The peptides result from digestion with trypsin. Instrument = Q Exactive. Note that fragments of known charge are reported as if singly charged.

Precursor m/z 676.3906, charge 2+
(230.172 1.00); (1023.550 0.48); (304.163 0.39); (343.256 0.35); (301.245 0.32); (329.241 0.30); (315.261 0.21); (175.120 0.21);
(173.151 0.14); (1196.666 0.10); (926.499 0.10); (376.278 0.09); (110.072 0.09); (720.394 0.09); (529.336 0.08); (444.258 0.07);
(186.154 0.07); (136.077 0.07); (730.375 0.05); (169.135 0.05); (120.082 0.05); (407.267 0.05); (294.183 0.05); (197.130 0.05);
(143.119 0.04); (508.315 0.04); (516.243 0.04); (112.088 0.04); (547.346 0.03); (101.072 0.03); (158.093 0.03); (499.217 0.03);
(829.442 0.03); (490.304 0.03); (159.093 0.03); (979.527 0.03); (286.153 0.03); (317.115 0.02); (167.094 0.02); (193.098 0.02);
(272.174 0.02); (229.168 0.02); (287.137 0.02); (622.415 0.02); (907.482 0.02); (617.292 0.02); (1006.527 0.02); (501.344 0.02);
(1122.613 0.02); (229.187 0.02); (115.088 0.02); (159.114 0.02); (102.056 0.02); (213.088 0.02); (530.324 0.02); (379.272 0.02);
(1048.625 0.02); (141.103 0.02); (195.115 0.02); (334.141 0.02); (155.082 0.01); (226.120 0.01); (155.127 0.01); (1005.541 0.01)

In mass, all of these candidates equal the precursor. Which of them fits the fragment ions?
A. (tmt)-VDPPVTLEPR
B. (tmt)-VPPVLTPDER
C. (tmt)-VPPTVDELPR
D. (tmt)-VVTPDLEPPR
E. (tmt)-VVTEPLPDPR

Choice B ((tmt)-VPPVLTPDER). Matched b and y ions by option: 5 for A, 11 for B, 6 for C, 4 for D and 4 for E.

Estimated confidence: high
Explained peaks: 230.172 tag ion | 1023.550 y9 | 304.163 y2 | 301.245 a1 | 329.241 b1 | 175.120 y1 | 926.499 y8 | 730.375 y6 | 407.267 PPVL internal | 294.183 PPV internal | 508.315 PPVLT internal | 516.243 y4 | 112.088 imm(R-NH3) | 158.093 y1-NH3 | 499.217 y4-NH3 | 829.442 y7 | 286.153 y2-H2O | 287.137 y2-NH3 | 622.415 b4 | 617.292 y5 | 1006.527 y9-NH3 | 102.056 imm(E) | 1048.625 b8 | 1005.541 y9-H2O